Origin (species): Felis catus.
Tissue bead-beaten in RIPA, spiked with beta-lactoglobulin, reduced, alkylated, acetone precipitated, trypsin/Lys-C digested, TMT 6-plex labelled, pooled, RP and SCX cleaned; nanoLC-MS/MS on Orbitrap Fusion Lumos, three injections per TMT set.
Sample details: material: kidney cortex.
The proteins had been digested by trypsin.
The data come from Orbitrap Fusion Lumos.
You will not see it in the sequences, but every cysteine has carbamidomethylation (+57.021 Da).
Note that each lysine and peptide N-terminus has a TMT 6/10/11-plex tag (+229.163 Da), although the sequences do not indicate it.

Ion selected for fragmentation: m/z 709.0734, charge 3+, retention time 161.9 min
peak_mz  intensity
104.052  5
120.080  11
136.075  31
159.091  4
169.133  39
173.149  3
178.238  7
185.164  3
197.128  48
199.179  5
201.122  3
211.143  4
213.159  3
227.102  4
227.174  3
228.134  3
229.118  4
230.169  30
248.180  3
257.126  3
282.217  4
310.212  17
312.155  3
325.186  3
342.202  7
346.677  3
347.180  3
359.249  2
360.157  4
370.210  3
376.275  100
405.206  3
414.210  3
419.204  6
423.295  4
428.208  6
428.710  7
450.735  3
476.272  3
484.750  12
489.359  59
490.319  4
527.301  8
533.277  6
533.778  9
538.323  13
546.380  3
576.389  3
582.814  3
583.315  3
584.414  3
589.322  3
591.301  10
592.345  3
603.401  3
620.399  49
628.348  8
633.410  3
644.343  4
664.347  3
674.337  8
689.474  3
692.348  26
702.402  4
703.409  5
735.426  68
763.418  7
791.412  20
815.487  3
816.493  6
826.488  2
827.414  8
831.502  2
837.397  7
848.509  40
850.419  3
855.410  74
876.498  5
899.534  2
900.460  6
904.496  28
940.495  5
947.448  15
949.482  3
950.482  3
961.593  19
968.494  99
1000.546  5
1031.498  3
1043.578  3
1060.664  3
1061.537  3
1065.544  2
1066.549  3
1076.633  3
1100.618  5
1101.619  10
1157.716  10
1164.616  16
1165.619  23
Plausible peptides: {"M[+15.9949]VDTYLPVILDMIK": 0.99}
PTMs: oxidation on M1 | Elemental formula: C92[13C]8H167N17[15N]2O26S2 | Mass error: +0.2 ppm | Intensity explained: 79% | Protein match: Prosaposin (PSAP, A0ABI7YHN0) | Location: 156-169 | Protein's organism: Felis catus | Peptide ends: one end was not made by the enzyme
Ion assignments: 104.052 imm M | 136.075 imm Y | 169.133 int(PV-CO) | 185.164 int(VI-CO) | 197.128 int(PV) | 199.179 int(IL-CO) | 201.122 int(LD-CO) | 211.143 int(LP) | 213.159 int(VI) | 227.174 int(IL) | 229.118 int(LD) | 230.169 cleaved tag | 310.212 int(LPV) | 342.202 int(ILD) | 359.249 y1-NH3 | 360.157 int(LDM) | 376.275 y1 | 423.295 int(LPVI) | 476.272 b2 | 489.359 y2 | 527.301 b3-CH4SO | 538.323 int(PVILD) | 591.301 b3 | 620.399 y3 | 628.348 b4-CH4SO | 674.337 b4-H2O | 692.348 b4 | 735.426 y4 | 791.412 b5-CH4SO | 827.414 a5 | 837.397 b5-H2O | 848.509 y5 | 855.410 b5 | 904.496 b6-CH4SO | 940.495 a6 | 950.482 b6-H2O | 961.593 y6 | 968.494 b6 | 1060.664 y7 | 1065.544 b7 | 1066.549 b7 M+1 | 1100.618 b8-CH4SO | 1157.716 y8 | 1164.616 b8 | 1165.619 b8 M+1